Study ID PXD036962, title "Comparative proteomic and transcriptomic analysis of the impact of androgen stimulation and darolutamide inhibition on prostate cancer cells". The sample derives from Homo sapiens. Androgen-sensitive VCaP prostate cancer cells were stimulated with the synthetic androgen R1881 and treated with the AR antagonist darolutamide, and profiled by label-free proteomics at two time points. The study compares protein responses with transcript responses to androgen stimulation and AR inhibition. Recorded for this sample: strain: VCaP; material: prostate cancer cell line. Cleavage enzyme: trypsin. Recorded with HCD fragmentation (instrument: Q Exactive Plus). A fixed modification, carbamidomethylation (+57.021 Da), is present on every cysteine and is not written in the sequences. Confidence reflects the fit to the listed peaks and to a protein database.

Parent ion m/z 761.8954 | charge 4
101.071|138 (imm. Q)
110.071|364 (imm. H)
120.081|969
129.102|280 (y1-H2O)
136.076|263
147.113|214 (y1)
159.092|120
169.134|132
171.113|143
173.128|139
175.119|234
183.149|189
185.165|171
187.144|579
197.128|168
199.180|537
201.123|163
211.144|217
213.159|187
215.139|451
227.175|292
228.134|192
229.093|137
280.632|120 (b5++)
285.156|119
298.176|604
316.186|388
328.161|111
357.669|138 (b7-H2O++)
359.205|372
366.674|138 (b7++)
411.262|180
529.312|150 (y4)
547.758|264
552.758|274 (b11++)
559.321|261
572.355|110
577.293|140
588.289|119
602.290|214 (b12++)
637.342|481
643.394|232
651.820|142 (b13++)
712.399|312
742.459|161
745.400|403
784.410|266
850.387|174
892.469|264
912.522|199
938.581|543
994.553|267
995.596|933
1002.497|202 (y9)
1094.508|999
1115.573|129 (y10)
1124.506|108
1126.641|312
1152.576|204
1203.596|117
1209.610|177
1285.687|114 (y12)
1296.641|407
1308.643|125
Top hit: HVDAHATLSDGVVVQVMGLLSNSGQPERK
Conf.: 0.90
Modified residues: none; Formula: C129H214N40O43S; Theoretical neutral mass: 3043.5509 Da; Error: +0.5 ppm; Share of listed intensity explained: 15%